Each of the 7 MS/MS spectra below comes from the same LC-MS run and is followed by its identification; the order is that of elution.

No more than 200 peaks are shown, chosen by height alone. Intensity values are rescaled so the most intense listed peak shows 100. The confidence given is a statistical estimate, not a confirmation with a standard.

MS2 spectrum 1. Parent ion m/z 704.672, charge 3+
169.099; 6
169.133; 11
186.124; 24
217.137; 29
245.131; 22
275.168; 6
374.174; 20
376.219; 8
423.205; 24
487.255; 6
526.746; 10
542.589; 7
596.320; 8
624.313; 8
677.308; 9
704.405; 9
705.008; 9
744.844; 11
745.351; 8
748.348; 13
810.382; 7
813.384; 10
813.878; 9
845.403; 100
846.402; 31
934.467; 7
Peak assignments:
ion	m/z
y3	275.168
y4	376.219
y7	677.308
y8	748.348
y9	845.403
y9^2+	423.205
y17^2+	744.844
y18^2+	813.384
b2	245.131
b3	374.174
b4	487.255
b5	624.313
b7	810.382
a2	217.137
a5	596.320
int(GK)	186.124
y17^2+ isotope	745.351
y18^2+ isotope	813.878
y9 isotope	846.402
Proposed sequence: LMELHGEGGGTGKPAGDETGAK
Reliability: 90%
Source protein: Small ribosomal subunit protein eS1A (rps3a-a, Q801S3)
Protein's organism: Xenopus laevis
Precursor neutral mass: 2110.994 Da

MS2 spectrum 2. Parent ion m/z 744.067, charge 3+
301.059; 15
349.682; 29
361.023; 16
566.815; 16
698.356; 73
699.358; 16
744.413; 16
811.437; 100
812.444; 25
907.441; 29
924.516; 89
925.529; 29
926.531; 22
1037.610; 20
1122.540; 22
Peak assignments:
ion	m/z
y8	907.441
y10	1122.540
b6	698.356
b6^2+	349.682
b7	811.437
b8	924.516
b9	1037.610
b6 isotope	699.358
b7 isotope	812.444
Proposed sequence: RIENANILIANTGMDTDKIK
Reliability: 90%
Source protein: T-complex protein 1 subunit beta (cct2.S, Q8AVB7)
Protein's organism: Xenopus laevis
Precursor neutral mass: 2229.179 Da

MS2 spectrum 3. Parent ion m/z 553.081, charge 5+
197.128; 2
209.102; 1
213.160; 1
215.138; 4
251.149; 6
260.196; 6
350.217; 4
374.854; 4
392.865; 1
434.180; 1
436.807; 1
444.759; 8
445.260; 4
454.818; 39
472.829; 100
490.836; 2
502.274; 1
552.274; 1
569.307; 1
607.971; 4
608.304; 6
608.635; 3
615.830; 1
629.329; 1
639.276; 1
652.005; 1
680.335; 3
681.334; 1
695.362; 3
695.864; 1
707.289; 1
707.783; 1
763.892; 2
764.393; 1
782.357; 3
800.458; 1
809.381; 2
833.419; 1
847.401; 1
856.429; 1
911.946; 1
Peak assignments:
ion	m/z
y2	260.196
y7^2+	444.759
y8^2+	502.274
y12^2+	695.362
y13^2+	763.892
y15^2+	856.429
b2	251.149
b3	350.217
b6	680.335
b7	809.381
y16-17^2+	911.946
y7^2+ isotope	445.260
b6 isotope	681.334
y12^2+ isotope	695.864
y13^2+ isotope	764.393
Proposed sequence: IHVSDQEIQNAHASLDDTRLEELK
Reliability: 90%
Precursor neutral mass: 2760.369 Da

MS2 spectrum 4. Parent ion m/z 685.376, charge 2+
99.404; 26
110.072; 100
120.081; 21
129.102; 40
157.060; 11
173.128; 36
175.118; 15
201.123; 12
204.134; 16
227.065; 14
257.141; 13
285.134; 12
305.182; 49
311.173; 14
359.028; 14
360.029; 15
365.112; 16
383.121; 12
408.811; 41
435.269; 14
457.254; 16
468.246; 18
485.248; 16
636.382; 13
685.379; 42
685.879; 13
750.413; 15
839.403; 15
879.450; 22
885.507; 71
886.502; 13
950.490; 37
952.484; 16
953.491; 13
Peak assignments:
ion	m/z
y2	204.134
y3	305.182
y8	885.507
b2	201.123
b4	485.248
b7	839.403
b8	952.484
y1-18	129.102
a2	173.128
a4	457.254
precursor^2+	685.379
int(FH-28)	257.141
int(FH)	285.134
int(PEQL)	468.246
immonium H	110.072
immonium F	120.081
precursor^2+ isotope	685.879
y8 isotope	886.502
b8 isotope	953.491
Proposed sequence: SLFHPEQLITGK
Reliability: 99%
Precursor neutral mass: 1368.737 Da

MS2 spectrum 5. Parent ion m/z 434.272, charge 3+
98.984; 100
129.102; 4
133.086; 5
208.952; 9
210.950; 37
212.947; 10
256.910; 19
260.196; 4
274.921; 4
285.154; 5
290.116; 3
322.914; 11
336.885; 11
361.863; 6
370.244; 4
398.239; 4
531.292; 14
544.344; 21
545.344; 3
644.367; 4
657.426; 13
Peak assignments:
ion	m/z
y2	260.196
y6	544.344
y7	657.426
b5	531.292
b6	644.367
y1-18	129.102
y6 isotope	545.344
Proposed sequence: KTGMIILGGGLIK
Reliability: 90%
Precursor neutral mass: 1299.794 Da

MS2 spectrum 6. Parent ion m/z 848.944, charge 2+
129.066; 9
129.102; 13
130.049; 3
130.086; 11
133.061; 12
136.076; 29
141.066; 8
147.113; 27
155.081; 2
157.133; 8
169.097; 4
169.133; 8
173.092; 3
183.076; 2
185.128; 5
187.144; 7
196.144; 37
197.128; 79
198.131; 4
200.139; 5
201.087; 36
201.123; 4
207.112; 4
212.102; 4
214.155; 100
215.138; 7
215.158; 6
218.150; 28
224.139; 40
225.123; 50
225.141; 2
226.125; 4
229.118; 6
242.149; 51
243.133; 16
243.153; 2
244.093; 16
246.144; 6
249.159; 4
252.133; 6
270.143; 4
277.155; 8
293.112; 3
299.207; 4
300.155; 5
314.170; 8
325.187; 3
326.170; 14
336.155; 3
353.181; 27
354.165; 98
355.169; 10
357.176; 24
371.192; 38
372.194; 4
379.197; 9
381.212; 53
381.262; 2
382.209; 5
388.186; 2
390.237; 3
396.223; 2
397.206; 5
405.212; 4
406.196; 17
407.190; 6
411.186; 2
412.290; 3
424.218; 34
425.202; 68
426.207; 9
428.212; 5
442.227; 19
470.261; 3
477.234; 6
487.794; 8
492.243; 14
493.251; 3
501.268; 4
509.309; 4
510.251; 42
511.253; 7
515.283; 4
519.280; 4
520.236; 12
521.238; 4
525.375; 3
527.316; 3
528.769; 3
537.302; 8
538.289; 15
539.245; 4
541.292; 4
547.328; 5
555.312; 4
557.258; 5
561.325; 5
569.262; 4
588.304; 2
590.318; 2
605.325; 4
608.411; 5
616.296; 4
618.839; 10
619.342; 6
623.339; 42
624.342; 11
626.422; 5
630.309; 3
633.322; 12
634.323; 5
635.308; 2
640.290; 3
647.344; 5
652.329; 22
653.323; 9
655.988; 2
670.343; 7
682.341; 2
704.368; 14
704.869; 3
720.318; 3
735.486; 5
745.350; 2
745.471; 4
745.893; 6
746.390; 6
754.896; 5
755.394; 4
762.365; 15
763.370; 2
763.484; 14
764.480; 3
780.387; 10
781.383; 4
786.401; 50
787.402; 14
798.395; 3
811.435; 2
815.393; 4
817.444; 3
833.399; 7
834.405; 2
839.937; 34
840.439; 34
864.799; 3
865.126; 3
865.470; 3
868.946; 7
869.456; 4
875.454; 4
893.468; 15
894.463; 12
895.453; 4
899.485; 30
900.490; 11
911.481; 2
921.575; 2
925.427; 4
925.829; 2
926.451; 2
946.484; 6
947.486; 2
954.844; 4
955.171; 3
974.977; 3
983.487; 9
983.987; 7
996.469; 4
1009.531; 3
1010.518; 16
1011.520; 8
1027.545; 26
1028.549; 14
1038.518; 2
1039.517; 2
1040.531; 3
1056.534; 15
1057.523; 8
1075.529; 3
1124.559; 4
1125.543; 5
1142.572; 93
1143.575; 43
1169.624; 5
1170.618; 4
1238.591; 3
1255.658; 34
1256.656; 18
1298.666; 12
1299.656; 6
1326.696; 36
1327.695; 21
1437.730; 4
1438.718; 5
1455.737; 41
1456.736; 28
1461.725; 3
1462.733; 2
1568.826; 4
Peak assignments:
ion	m/z
y1	147.113
y2	218.150
y3	381.212
y4	510.251
y5	623.339
y6	786.401
y7	899.485
y8	1027.545
y9	1142.572
y10	1255.658
y11	1326.696
y12	1455.737
y13	1568.826
b2	242.149
b3	371.192
b4	442.227
b5	555.312
b6	670.343
b7	798.395
b8	911.481
y1-18	129.102
y1-17	130.086
y2-18	200.139
y2-17	201.123
y4-18	492.243
y5-18	605.325
y8-18	1009.531
y8-17	1010.518
y9-18	1124.559
y9-17	1125.543
y12-18	1437.730
y12-17	1438.718
b2-18	224.139
b2-17	225.123
b3-18	353.181
b3-17	354.165
b4-18	424.218
b4-17	425.202
b5-18	537.302
b5-17	538.289
b6-18	652.329
b7-18	780.387
b8-18	893.468
b9-18	1056.534
b9-17	1057.523
b10-18	1169.624
b11-18	1298.666
b12-18	1461.725
a2	214.155
a5	527.316
precursor-18^2+	839.937
int(AI-28)	157.133
int(EA-28)	173.092
int(EA-18)	183.076
int(AI)	185.128
int(EA)	201.087
int(LE-28)	215.138
int(ID)	229.118
int(LE)	243.133
int(DQ)	244.093
int(LY-28)	249.159
int(LY)	277.155
int(EY)	293.112
int(AID)	300.155
int(LEA)	314.170
int(IDQ)	357.176
int(YLE-18)	388.186
int(LYL)	390.237
int(QLY)	405.212
int(YLE)	406.196
int(AIDQ)	428.212
int(IDQL)	470.261
int(LEYA)	477.234
int(LYLE)	519.280
int(DQLY)	520.236
int(YLEY)	569.262
immonium Y	136.076
a2 isotope	215.158
b2-18 isotope	225.141
b2-17 isotope	226.125
b2 isotope	243.153
b3-17 isotope	355.169
b3 isotope	372.194
b4-17 isotope	426.207
y4-18 isotope	493.251
y4 isotope	511.253
int(DQLY) isotope	521.238
y5 isotope	624.342
y6 isotope	787.402
precursor-18^2+ isotope	840.439
y7 isotope	900.490
y8-17 isotope	1011.520
y8 isotope	1028.549
y9 isotope	1143.575
b10-18 isotope	1170.618
y10 isotope	1256.656
y11 isotope	1327.695
y12 isotope	1456.736
b12-18 isotope	1462.733
Proposed sequence: QLEAIDQLYLEYAK
Reliability: 99%
Precursor neutral mass: 1695.873 Da

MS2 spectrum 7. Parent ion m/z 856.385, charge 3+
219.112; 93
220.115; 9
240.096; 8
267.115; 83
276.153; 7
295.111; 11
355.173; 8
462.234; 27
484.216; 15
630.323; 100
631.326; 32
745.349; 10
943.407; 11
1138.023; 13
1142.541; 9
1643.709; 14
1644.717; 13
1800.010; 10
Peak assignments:
ion	m/z
y2	276.153
y3	462.234
y5	630.323
y6	745.349
b2	295.111
a2	267.115
int(PAW)	355.173
int(PAWE)	484.216
y5 isotope	631.326
Proposed sequence: YMEQEDDWDRDLLLDPAWEK
Reliability: 90%
Precursor neutral mass: 2566.133 Da

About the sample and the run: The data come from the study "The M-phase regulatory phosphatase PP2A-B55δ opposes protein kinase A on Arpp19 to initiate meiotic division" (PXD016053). The sample analysed here came from Xenopus laevis. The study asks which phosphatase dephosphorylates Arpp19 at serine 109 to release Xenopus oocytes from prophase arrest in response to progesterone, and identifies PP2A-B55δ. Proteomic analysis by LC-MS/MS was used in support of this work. Protein digestion was performed with trypsin. Acquisition instrument: Q Exactive Plus.